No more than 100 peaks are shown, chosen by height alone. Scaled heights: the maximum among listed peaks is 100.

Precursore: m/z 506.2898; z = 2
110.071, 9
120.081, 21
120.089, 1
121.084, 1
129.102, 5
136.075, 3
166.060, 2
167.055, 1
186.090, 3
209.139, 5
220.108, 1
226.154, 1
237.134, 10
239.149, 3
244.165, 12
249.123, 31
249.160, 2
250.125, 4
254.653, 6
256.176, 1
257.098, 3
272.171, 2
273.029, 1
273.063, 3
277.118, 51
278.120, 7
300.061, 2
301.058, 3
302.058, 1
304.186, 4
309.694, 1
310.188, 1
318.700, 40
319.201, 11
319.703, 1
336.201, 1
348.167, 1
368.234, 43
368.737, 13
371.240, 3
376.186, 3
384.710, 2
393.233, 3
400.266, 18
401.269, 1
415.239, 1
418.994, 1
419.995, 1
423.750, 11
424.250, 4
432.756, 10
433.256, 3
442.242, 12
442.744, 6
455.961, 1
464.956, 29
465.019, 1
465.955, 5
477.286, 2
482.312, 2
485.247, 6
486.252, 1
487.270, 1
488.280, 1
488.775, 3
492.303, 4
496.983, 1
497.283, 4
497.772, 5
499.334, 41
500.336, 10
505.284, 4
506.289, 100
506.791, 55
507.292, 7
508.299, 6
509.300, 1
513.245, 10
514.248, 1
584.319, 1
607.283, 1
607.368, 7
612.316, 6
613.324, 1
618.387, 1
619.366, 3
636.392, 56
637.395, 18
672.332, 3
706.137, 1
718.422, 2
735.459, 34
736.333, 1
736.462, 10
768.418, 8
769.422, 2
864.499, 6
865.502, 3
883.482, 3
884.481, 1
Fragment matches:
110.071: H immonium
120.081: F immonium
121.084: F immonium iso1
129.102: y1-H2O
209.139: VH-CO internal
226.154: y2-H2O
237.134: VH internal
244.165: y2
249.123: a2
250.125: a2 iso1
256.176: VR internal
277.118: b2
278.120: b2 iso1
310.188: y5-NH3++
318.700: y5++
319.201: y5++ iso1
319.703: y5++ iso2
336.201: VHV internal
368.234: y6++
368.737: y6++ iso1
376.186: b3
384.710: b6++
393.233: HVR internal
400.266: y3
401.269: y3 iso1
423.750: y7-H2O++
424.250: y7-H2O++ iso1
432.756: y7++
433.256: y7++ iso1
482.312: y4-NH3
485.247: a4
486.252: a4 iso1
492.303: VHVR internal
497.283: parent-H2O++
497.772: parent-NH3++
499.334: y4
500.336: y4 iso1
506.289: parent++
506.791: parent++ iso1
507.292: parent++ iso2
513.245: b4
514.248: b4 iso1
584.319: a5
612.316: b5
613.324: b5 iso1
619.366: y5-NH3
636.392: y5
637.395: y5 iso1
735.459: y6
736.462: y6 iso1
768.418: b6
769.422: b6 iso1
864.499: y7
865.502: y7 iso1
Possible identities:
1) FEVHVRPK (confidence 0.99)
Modified residues: none
Precursor error: -1.1 ppm
Share of listed intensity explained: 83%
Backbone bonds with an ion: 6 of 7
Protein: Intercellular adhesion molecule 2 (ICAM2, P13598)
Location: 27-34
Residues whose order the peaks leave open: P7-K8

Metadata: Derived from Homo sapiens. Fragmentation technique: HCD.